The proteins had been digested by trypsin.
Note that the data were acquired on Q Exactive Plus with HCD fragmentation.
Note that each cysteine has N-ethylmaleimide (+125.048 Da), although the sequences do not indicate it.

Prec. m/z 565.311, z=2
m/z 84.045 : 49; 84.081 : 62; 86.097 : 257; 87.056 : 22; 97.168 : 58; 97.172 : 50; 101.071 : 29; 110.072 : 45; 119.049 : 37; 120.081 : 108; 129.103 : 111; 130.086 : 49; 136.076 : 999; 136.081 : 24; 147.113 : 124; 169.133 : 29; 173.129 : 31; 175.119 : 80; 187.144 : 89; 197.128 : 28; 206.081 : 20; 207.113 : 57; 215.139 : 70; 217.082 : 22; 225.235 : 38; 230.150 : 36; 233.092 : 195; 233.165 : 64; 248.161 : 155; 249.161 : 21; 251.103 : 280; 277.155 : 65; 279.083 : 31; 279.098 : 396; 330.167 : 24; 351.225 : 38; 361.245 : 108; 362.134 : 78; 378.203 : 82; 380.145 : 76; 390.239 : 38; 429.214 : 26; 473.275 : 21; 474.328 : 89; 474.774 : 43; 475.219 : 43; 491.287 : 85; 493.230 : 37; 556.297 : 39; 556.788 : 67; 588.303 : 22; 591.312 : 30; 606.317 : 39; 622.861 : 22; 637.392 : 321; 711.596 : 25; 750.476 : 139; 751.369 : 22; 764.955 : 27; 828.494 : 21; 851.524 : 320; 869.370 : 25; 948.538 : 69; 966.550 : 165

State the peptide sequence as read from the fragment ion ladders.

The precursor's neutral mass is 1128.607 Da, given m/z 565.311 and charge 2+.

y series, C-terminal residue first, counted from water plus a proton (19.018):
y1 147.113: +128.095 = K
y2 248.161: +101.048 = T
y3 361.245: +113.084 = L/I
y4 474.328: +113.083 = L/I
y5 637.392: +163.064 = Y
y6 750.476: +113.084 = L/I
y7 851.524: +101.048 = T
y8 966.550: +115.026 = D
MH+ exceeds the last y ion by 163.06, corresponding to Y

The b ions, taken from the N-terminus, build up from a proton (1.007):
b2 279.098: +278.091 = a mass that would fit D + Y, or F + M, or M + M(+15.99)
b3 380.145: +101.047 = T
b4 493.230: +113.085 = L/I

The peptide in the match is YDTIYLITK, at 1128.607 Da by calculation. Telling L from I takes more than these masses.

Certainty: 99%
Peak identities: 136.076 -> imm Y; 279.098 -> b2; 637.392 -> y5; 851.524 -> y7; 251.103 -> a2; 86.097 -> imm L/I; 966.550 -> y8; 248.161 -> y2; 750.476 -> y6; 147.113 -> y1; 129.103 -> y1-H2O; 361.245 -> y3; 187.144 -> int. TI-CO; 474.328 -> y4; 491.287 -> int. TIYL; 378.203 -> int. TIY; 362.134 -> b3-H2O; 380.145 -> b3; 215.139 -> int. TI; 948.538 -> y8-H2O; 277.155 -> int. IY; 84.081 -> imm K-NH3; 130.086 -> y1-NH3; 474.774 -> y8-H2O++; 475.219 -> b4-H2O; 390.239 -> int. IYL; 493.230 -> b4; 230.150 -> y2-H2O; 197.128 -> int. TI-H2O; 330.167 -> int. DTI; 751.369 -> b6-H2O; 217.082 -> int. DT; 249.161 -> int. IY-CO